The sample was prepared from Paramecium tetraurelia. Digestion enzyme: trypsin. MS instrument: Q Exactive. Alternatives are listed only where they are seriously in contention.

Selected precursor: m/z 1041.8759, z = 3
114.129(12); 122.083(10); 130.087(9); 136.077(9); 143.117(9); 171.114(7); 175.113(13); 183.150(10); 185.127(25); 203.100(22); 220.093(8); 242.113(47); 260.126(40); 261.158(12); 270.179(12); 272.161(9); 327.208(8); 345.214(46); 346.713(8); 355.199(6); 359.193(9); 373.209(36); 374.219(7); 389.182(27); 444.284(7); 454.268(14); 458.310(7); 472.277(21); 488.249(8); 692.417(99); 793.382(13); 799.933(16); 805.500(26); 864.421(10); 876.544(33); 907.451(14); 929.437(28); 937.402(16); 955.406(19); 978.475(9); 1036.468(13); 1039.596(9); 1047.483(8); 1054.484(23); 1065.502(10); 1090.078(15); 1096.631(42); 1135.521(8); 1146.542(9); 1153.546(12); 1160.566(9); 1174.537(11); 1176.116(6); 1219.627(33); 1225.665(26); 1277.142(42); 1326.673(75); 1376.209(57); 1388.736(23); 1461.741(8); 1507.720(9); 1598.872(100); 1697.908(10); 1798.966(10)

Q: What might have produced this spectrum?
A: TTGIVVDSGDGVSHTVPIYEGYALPHAVLR
Chance of being right: 0.99
Close rivals: none

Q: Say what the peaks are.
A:
136.077 → immonium Y
143.117 → internal GI-CO
171.114 → internal GI
185.127 → internal AL
203.100 → b2
242.113 → b3-H2O
260.126 → b3
270.179 → internal GIV
272.161 → internal TGI
345.214 → a4
346.713 → y6^2+
355.199 → b4-H2O
373.209 → b4
444.284 → a5
454.268 → b5-H2O
458.310 → y4
472.277 → b5
692.417 → y6
799.933 → y14^2+
805.500 → y7
876.544 → y8
1039.596 → y9
1090.078 → y20^2+
1096.631 → y10
1176.116 → y22^2+
1219.627 → y23^2+
1225.665 → y11
1277.142 → y24^2+
1326.673 → y25^2+
1376.209 → y26^2+
1388.736 → y12
1507.720 → b16-H2O
1598.872 → y14
1697.908 → y15
1798.966 → y16

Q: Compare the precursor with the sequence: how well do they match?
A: Theory gives m/z 1041.8752; the error is then +0.7 ppm.

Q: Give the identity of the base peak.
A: What appears at m/z 1598.872 is y14, namely the last 14 residues (PIYEGYALPHAVLR), charge 1+.